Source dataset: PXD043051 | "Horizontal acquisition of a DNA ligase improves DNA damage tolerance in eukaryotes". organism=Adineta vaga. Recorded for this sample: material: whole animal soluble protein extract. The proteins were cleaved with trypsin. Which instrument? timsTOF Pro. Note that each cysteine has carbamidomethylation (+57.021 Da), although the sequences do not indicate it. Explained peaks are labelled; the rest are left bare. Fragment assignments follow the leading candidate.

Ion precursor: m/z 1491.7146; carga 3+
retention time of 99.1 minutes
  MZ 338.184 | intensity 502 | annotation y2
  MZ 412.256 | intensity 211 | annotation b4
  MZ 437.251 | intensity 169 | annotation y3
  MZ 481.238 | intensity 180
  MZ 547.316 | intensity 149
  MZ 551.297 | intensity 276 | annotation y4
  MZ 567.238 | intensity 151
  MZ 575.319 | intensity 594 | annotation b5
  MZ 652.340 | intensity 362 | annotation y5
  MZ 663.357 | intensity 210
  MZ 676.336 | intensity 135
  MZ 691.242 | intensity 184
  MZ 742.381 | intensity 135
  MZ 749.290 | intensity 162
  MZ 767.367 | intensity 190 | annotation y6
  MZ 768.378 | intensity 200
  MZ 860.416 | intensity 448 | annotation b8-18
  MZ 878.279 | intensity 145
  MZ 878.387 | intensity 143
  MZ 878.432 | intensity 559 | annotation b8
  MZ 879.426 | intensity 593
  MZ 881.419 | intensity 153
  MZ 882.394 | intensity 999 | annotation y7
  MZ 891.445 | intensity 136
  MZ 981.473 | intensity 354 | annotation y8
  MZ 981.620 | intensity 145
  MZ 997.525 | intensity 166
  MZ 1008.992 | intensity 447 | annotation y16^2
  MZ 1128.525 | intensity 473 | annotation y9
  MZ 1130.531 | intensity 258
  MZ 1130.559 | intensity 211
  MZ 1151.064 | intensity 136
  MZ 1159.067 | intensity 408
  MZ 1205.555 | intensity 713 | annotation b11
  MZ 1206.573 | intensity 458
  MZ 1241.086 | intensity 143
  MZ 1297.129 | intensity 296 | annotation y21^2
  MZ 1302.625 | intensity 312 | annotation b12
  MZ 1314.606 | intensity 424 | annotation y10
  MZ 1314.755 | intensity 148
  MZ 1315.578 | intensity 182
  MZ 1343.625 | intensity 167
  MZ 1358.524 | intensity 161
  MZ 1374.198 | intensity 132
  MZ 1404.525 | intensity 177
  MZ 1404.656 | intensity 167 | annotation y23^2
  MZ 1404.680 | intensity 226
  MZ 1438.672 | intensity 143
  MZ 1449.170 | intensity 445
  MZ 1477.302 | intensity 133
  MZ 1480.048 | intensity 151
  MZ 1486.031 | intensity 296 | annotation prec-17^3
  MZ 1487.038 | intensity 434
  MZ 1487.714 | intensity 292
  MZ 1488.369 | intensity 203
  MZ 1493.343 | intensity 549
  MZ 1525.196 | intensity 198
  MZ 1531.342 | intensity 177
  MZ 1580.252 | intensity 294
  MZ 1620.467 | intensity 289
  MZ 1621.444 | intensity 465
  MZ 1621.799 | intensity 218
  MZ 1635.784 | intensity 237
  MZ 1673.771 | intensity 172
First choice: GLQLYSSEPTEPYLSSQNYGELFSNQIIWFVDDTNVYR, probability 90%
Mods: none
Explained intensity: 43%
Bonds covered: 17 of 37
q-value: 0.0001
Order taken from the database: G1-L4, S6-E8, P9-E11, Y13-S15, S16-Q17, N18-L22, F23-I28, Y37-R38